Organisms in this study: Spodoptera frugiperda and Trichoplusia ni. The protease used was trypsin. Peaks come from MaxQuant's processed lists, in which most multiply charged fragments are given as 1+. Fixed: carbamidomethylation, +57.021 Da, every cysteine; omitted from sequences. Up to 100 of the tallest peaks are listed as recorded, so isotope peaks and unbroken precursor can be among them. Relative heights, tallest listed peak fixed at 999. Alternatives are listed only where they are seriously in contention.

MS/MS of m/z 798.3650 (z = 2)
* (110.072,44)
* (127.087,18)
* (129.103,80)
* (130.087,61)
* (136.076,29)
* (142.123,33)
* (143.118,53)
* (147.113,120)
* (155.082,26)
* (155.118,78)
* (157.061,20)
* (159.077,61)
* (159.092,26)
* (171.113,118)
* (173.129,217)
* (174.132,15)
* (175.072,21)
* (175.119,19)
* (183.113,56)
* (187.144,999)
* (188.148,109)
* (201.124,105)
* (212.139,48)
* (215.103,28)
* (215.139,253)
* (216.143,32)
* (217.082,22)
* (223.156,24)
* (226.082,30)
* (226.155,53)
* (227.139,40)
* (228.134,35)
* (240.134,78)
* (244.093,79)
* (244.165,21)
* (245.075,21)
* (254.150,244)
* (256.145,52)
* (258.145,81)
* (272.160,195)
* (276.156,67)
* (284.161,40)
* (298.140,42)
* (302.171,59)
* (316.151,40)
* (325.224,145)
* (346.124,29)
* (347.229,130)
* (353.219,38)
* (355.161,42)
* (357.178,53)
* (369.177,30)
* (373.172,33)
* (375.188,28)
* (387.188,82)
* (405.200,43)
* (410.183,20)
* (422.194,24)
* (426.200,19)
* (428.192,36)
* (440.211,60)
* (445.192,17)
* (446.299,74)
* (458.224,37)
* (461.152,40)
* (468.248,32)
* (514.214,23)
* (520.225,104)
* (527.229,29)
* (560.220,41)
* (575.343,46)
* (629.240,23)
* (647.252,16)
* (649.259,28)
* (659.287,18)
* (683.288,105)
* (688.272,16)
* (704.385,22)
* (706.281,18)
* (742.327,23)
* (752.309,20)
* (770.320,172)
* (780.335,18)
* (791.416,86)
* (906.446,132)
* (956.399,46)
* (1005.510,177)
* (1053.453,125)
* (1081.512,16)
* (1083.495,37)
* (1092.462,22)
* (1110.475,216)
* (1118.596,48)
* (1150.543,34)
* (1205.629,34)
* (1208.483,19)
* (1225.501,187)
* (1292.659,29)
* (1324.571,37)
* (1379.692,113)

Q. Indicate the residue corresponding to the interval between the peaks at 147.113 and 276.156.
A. The two peaks differ by 129.043; this matches glutamate (E), residue mass 129.043.

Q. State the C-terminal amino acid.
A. Lysine, written K.

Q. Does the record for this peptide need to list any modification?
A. Modifications to report: none.

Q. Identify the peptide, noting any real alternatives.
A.
- LGTVDGPWSYDEEK (99%)

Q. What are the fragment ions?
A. y1-H2O = 129.103, y1-NH3 = 130.087, imm(Y) = 136.076, a2 = 143.118, y1 = 147.113, imm(W) = 159.092, b2 = 171.113, a3 = 244.165, b3-H2O = 254.150, y2-H2O = 258.145, b3 = 272.160, y2 = 276.156, int. TVD-H2O = 298.140, int. TVD = 316.151, b4-H2O = 353.219, int. VDGP = 369.177, int. GTVD = 373.172, y3-H2O = 387.188, y3 = 405.200, int. GPWS = 428.192, b5-H2O = 468.248, y4 = 520.225, y8²⁺ = 527.229, int. PWSYD = 649.259, y5 = 683.288, y6-H2O = 752.309, y6 = 770.320, y7 = 956.399, y8 = 1053.453, y9-H2O = 1092.462, y9 = 1110.475, y10-NH3 = 1208.483, y10 = 1225.501, y11 = 1324.571

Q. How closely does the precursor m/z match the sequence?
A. The calculated value is m/z 798.3648, and the resulting error is +0.2 ppm.

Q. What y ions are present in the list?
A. y1, y2, y3, y4, y5, y6, y7, y8, y9, y10 and y11.

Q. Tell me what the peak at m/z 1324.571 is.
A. m/z 1324.571 is y11: the last 11 residues (VDGPWSYDEEK), charge 1+.

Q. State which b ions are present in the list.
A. b2 and b3.